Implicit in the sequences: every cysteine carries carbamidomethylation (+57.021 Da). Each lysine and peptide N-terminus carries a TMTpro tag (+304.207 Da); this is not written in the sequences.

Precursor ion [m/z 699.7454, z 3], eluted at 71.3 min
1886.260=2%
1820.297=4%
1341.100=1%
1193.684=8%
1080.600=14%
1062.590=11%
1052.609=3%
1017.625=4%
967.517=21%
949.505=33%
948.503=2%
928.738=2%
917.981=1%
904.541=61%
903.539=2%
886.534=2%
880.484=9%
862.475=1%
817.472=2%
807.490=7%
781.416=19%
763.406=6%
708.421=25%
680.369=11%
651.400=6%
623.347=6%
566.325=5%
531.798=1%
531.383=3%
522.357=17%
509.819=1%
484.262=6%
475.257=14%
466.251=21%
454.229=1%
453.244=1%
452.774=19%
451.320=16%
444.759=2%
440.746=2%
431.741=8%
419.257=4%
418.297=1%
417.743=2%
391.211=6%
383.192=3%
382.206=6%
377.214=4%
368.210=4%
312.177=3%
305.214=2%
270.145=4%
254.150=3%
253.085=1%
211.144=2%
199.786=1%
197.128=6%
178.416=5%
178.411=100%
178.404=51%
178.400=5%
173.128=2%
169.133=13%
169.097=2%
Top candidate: NFGGTVSIIPVGEAK
Certainty: very high
Competing matches: n/a
Mods: only the fixed ones
Formula: C83[13C]14H159N19[15N]4O27
Error: +0.8 ppm
Bond coverage: 14 of 14
Taxon: Homo sapiens
Assignments:
904.541: y6
949.505: b7-18
708.421: y4
967.517: b7
452.774: y6(2+)
781.416: b5
522.357: y2
451.320: y1
1080.600: b8
169.133: PV-28 internal
680.369: b4
1062.590: b8-18
880.484: b6
1193.684: b9
807.490: y5
763.406: b5-18
197.128: PV internal
623.347: b3
651.400: y3
566.325: b2
419.257: b1
1017.625: y7
383.192: PVGE internal
254.150: PVG internal
1052.609: a8
886.534: y6-18
305.214: tag ion
211.144: IP internal
862.475: b6-18
454.229: PVGEA internal

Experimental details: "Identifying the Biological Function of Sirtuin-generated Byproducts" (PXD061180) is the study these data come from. Source species: Homo sapiens. Sample details: strain: HCT116; material: cell lysate; extract: soluble fraction after 48-58 °C heat gradient; multiplexed treatments: water control, O-acetyl-ADP-ribose, ADP-ribose, nicotinamide, NAD, AMP (1 mM each). Proteolysis: trypsin. The peptide ions were fragmented by HCD; the mass spectrometer was Orbitrap Fusion Lumos.